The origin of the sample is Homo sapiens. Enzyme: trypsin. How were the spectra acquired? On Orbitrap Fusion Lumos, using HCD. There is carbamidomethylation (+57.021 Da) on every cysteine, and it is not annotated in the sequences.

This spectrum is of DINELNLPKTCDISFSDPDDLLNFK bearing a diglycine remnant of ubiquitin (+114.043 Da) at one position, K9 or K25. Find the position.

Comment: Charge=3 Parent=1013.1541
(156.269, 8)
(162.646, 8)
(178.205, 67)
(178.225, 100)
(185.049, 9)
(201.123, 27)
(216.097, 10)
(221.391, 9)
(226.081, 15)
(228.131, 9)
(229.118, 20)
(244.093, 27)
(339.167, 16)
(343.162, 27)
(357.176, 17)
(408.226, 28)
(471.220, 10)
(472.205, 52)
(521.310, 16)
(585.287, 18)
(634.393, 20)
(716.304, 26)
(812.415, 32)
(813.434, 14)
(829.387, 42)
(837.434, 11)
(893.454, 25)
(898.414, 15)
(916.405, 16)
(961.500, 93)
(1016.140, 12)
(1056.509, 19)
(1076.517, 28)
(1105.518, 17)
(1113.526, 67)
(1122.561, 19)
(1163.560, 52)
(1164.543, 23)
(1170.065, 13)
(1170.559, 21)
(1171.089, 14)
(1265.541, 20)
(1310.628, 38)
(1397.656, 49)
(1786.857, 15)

Judged by y8 at 961.500, y10 at 1163.560 and y12 at 1397.656, the fit is to K9 and not to K25. The peptide is DINELNLPK(gg)TCDISFSDPDDLLNFK; the site is K9.

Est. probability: 99%
Peak identities: 201.123 [a2] | 216.097 [NE-CO internal] | 226.081 [NE-H2O internal] | 229.118 [b2] | 244.093 [NE internal] | 339.167 [INE-H2O internal] | 343.162 [b3] | 357.176 [INE internal] | 408.226 [y3] | 471.220 [NELN internal] | 472.205 [b4] | 521.310 [y4] | 585.287 [b5] | 634.393 [y5] | 716.304 [PK(gg)TCD internal] | 812.415 [b7] | 829.387 [PK(gg)TCDI internal] | 961.500 [y8] | 1076.517 [y9] | 1113.526 [y18++] | 1163.560 [y10] | 1170.065 [y19++] | 1170.559 [y19++ isotope] | 1310.628 [y11] | 1397.656 [y12]